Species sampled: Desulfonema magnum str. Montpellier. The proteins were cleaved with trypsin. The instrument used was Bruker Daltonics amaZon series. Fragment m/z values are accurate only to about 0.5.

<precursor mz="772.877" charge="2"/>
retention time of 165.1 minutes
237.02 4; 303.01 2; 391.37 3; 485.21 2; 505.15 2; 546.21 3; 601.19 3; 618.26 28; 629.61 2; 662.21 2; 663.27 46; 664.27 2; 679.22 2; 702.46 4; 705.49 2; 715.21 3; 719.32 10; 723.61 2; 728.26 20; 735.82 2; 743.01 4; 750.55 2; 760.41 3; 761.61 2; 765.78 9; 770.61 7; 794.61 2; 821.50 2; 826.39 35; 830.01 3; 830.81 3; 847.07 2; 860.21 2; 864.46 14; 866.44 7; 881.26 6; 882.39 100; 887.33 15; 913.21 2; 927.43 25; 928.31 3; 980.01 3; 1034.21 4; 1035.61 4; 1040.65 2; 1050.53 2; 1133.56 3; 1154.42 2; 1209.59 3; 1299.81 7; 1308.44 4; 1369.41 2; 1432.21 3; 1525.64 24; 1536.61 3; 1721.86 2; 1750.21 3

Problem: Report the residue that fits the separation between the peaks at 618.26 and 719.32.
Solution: The two peaks differ by 101.06; this matches threonine (T), residue mass 101.05.

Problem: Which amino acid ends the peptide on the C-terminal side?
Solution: Alanine, symbol A.

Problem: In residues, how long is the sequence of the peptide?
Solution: Residue count: 14.

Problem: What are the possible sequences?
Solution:
1. GADFNITYPTEVFA (confidence 0.99)

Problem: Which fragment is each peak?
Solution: y(2) 237.02 | b(5) 505.15 | b(6)-17 601.19 | b(6) 618.26 | y(6) 663.27 | y(6)+i 664.27 | b(7) 719.32 | y(7) 826.39 | b(8)-18 864.46 | b(8) 882.39 | y(8) 927.43 | y(8)+i 928.31 | y(9) 1040.65 | b(11) 1209.59

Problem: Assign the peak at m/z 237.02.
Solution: The ion y(2) accounts for m/z 237.02: the last 2 residues (FA), charge 1+.

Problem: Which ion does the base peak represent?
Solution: m/z 882.39, ion b(8), the first 8 residues (GADFNITY), charge 1+.

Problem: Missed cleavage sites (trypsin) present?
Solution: None.

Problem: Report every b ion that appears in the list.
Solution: b5, b6, b7, b8 and b11.